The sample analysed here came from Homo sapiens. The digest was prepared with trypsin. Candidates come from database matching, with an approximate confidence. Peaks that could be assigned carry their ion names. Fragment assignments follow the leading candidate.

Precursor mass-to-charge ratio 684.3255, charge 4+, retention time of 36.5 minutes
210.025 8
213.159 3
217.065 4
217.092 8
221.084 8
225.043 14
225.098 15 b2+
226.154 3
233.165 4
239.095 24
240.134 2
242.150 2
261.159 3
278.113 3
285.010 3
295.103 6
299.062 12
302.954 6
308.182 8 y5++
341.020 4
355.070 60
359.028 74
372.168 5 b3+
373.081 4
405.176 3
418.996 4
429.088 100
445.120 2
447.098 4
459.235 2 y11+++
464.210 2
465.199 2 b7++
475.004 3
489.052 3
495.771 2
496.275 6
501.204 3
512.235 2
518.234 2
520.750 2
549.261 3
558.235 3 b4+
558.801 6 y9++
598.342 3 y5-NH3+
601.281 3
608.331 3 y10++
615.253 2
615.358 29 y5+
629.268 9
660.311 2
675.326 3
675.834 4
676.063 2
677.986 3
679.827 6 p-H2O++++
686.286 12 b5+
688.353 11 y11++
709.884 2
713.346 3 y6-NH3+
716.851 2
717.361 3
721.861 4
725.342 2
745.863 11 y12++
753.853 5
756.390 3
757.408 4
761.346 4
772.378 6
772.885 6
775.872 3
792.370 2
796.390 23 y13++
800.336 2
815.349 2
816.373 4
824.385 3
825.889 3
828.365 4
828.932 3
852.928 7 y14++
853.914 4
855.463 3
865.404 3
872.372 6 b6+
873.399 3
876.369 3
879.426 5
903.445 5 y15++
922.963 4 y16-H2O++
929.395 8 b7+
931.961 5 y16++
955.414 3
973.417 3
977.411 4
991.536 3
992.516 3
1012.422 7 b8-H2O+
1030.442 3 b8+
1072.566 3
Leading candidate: SHFE[Carbamidomethyl]QWGTLTDC[Carbamidomethyl]VVMRDPNTKR
How sure: leaning
Could also be: nothing close
Observed mass: 2733.273 Da